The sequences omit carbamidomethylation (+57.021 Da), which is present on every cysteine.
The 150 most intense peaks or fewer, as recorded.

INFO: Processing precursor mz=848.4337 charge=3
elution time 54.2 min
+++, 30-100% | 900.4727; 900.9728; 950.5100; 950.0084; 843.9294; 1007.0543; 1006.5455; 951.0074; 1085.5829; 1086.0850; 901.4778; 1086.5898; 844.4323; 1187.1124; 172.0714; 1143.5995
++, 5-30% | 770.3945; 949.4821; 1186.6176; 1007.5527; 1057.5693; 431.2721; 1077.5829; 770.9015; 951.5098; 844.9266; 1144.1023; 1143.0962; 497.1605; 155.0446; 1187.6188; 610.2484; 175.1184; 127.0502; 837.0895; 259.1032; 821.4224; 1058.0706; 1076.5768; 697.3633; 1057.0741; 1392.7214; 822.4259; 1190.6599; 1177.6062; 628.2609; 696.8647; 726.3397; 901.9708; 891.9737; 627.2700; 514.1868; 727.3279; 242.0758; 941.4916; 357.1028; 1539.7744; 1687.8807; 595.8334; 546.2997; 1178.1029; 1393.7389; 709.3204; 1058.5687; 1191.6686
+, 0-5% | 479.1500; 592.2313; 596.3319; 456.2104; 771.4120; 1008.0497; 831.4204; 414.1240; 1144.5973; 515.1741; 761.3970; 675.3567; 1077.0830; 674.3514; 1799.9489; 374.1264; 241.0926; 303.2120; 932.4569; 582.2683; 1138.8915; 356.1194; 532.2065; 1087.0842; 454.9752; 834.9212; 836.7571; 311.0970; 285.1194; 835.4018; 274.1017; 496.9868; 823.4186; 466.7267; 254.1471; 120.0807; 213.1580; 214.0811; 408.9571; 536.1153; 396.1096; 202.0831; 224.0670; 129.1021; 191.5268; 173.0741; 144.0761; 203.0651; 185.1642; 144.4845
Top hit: GNSDGTLVLFFSDLKQFQDQKR
Conf.: 99%
Formula: C113H175N31O36 | Theoretical neutral mass: 2542.2816 Da | Backbone bonds with an ion: 19 of 21 | From protein: 2'-5'-oligoadenylate synthase 2 (OAS2, P29728) | Protein positions: 71-92 | Measured neutral mass: 2542.279 Da
Assigned peaks: immonium F at 120.0807 | a2 at 144.0761 | b2-NH3 at 155.0446 | b2 at 172.0714 | b2 isotope at 173.0741 | y1 at 175.1184 | internal LV-CO at 185.1642 | internal NS at 202.0831 | internal SD at 203.0651 | internal LV at 213.1580 | b3-H2O at 241.0926 | b3-NH3 at 242.0758 | b3 at 259.1032 | internal DGT at 274.1017 | y2 at 303.2120 | b4-H2O at 356.1194 | b4-NH3 at 357.1028 | b4 at 374.1264 | b5-NH3 at 414.1240 | y3 at 431.2721 | y7-NH3++ at 466.7267 | b6-H2O at 514.1868 | b6-NH3 at 515.1741 | y4 at 546.2997 | y9++ at 595.8334 | y9++ isotope at 596.3319 | b7-H2O at 627.2700 | b7-NH3 at 628.2609 | y5 at 674.3514 | y11++ at 696.8647 | y11++ isotope at 697.3633 | b8-H2O at 726.3397 | b8-NH3 at 727.3279 | y12-H2O++ at 761.3970 | y12++ at 770.3945 | y12++ isotope at 770.9015 | y6 at 821.4224 | y6 isotope at 822.4259 | y13-H2O++ at 834.9212 | y13++ at 843.9294 | y13++ isotope at 844.4323 | y13++ 2nd isotope at 844.9266 | y14++ at 900.4727 | y14++ isotope at 900.9728 | y14++ 2nd isotope at 901.4778 | y7-NH3 at 932.4569 | y15-NH3++ at 941.4916 | y7 at 949.4821 | y15++ at 950.0084 | y15++ isotope at 950.5100 | y15++ 2nd isotope at 951.0074 | y15++ 3rd isotope at 951.5098 | y16++ at 1006.5455 | y16++ isotope at 1007.0543 | y16++ 2nd isotope at 1007.5527 | y16++ 3rd isotope at 1008.0497 | y17++ at 1057.0741 | y17++ isotope at 1057.5693 | y17++ 2nd isotope at 1058.0706 | y17++ 3rd isotope at 1058.5687 | y18-H2O++ at 1076.5768 | y18-H2O++ isotope at 1077.0830 | y8 at 1077.5829 | y18++ at 1085.5829 | y18++ isotope at 1086.0850 | y18++ 2nd isotope at 1086.5898 | y18++ 3rd isotope at 1087.0842 | y19++ at 1143.0962 | y19++ isotope at 1143.5995 | y19++ 2nd isotope at 1144.1023 | y19++ 3rd isotope at 1144.5973 | y20-H2O++ at 1177.6062 | y20-H2O++ isotope at 1178.1029 | y20++ at 1186.6176 | y20++ isotope at 1187.1124 | y20++ 2nd isotope at 1187.6188 | y9 at 1190.6599 | y9 isotope at 1191.6686 | y11 at 1392.7214 | y12 at 1539.7744 | y14 at 1799.9489

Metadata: Origin (species): Homo sapiens. Peptides were produced with trypsin as the protease. Fragmentation = HCD.